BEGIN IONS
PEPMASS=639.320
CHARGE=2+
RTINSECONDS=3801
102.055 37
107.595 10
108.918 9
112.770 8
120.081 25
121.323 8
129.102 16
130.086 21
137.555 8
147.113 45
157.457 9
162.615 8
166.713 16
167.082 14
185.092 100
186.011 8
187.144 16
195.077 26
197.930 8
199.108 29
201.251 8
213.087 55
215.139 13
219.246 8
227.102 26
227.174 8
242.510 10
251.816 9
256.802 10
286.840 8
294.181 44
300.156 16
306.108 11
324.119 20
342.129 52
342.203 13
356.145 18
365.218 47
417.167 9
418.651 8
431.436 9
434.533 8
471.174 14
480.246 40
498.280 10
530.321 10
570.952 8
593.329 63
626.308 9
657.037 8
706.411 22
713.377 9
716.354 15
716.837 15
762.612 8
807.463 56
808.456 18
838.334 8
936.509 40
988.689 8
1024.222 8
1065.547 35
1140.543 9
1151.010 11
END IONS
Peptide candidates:
1. DPEETILN(deam)AFK | high
Calculated mass: 1276.6187 Da
Intensity explained: 71%
Bond coverage: 9 of 10
Protein match: Myosin regulatory light chain 2, ventricular/cardiac muscle isoform (MYL2, P10916)
Residues: 94-104
Organism: Homo sapiens
Neutral mass: 1276.625 Da
Residues the ladder does not order: D1-P2
Labelled peaks:
m/z 147.113: y1
m/z 294.181: y2
m/z 365.218: y3
m/z 480.246: y4
m/z 593.329: y5
m/z 706.411: y6
m/z 807.463: y7
m/z 936.509: y8
m/z 1065.547: y9
m/z 213.087: b2
m/z 342.129: b3
m/z 471.174: b4
m/z 129.102: y1-H2O
m/z 130.086: y1-NH3
m/z 195.077: b2-H2O
m/z 324.119: b3-H2O
m/z 185.092: a2
m/z 187.144: internal TI-CO
m/z 199.108: internal PE-CO
m/z 215.139: internal TI
m/z 227.102: internal PE
m/z 227.174: internal IL
m/z 300.156: internal LN(deam)A
m/z 342.203: internal ILN(deam)
m/z 356.145: internal PEE
m/z 102.055: imm E
m/z 120.081: imm F

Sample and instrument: organism=Homo sapiens. Dissociation method: HCD.